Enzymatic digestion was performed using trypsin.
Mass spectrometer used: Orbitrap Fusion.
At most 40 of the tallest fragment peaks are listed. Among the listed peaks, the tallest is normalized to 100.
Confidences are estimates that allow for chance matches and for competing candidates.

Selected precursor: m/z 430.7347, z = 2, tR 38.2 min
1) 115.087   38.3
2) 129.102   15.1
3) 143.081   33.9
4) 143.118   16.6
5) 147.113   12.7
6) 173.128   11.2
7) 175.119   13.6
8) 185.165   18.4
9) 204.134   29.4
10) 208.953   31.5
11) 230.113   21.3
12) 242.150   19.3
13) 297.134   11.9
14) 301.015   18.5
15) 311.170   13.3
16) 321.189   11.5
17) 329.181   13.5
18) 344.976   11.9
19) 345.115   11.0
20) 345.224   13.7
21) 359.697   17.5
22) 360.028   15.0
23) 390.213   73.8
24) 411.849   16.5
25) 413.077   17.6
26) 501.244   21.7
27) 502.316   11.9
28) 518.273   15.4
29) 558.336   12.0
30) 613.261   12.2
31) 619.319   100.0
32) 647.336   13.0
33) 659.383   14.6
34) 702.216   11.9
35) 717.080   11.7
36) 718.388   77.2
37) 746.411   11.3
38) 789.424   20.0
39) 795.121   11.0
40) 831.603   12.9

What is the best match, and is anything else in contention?
AAVTQWGK [0.99]

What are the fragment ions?
115.087 a2; 129.102 y1-H2O; 143.081 b2; 147.113 y1; 204.134 y2; 230.113 int TQ; 242.150 b3; 311.170 int VTQ-H2O; 329.181 int VTQ; 359.697 y6++; 390.213 y3; 501.244 y4-NH3; 518.273 y4; 619.319 y5; 718.388 y6; 789.424 y7

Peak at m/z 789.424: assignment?
The ion at m/z 789.424 is y7, corresponding to the last 7 residues (AVTQWGK), charge 1+.

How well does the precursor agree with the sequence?
By calculation the m/z is 430.7349, which means an error of -0.4 ppm.

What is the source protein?
Ketoreductase domain-containing protein (CHLRE_07g315750v5, A8I6B9), residues 82 to 89.

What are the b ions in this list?
b2 and b3.